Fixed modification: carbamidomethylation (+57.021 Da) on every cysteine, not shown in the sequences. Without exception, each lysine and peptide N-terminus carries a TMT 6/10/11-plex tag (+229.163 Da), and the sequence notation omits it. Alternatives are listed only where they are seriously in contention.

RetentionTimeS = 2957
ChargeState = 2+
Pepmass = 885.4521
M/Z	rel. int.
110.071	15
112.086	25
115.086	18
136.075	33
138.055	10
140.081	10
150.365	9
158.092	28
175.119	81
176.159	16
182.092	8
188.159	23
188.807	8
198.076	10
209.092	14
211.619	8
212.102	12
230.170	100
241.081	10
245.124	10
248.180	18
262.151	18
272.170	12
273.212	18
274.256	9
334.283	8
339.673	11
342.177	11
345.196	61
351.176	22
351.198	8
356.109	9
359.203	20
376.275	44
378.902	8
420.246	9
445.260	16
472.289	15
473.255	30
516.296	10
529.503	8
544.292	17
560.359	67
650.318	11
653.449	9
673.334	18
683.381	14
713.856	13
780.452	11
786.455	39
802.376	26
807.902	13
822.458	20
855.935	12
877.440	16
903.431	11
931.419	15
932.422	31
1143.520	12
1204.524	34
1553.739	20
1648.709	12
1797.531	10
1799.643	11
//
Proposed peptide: DQAEEEPNRIPSR
Estimated probability: 99%
PTMs: only the fixed ones
Theoretical neutral mass: 1768.8907 Da
Explained intensity: 42%
Taxon: Homo sapiens
Residues whose order the peaks leave open: P7-R9
Assignments:
- 230.17: tag ion
- 175.12: y(1)
- 345.20: b(1)
- 473.26: b(2)
- 158.09: y(1)-NH3
- 802.38: b(5)
- 112.09: R-NH3 immonium
- 822.46: y(7)-NH3
- 359.20: y(3)
- 262.15: y(2)
- 673.33: b(4)
- 544.29: b(3)
- 445.26: a(2)
- 931.42: b(6)
- 472.29: y(4)
- 342.18: y(3)-NH3
- 516.30: a(3)
- 245.12: y(2)-NH3
- 420.25: y(7)++

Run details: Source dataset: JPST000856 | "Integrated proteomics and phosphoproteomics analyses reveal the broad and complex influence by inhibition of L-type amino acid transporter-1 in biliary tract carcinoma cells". This one is from Homo sapiens. Sample conditions: strain: KKU-213; material: biliary tract cancer cells; extract: whole proteome. The digesting enzyme was trypsin. Mass spectrometer used: Q Exactive.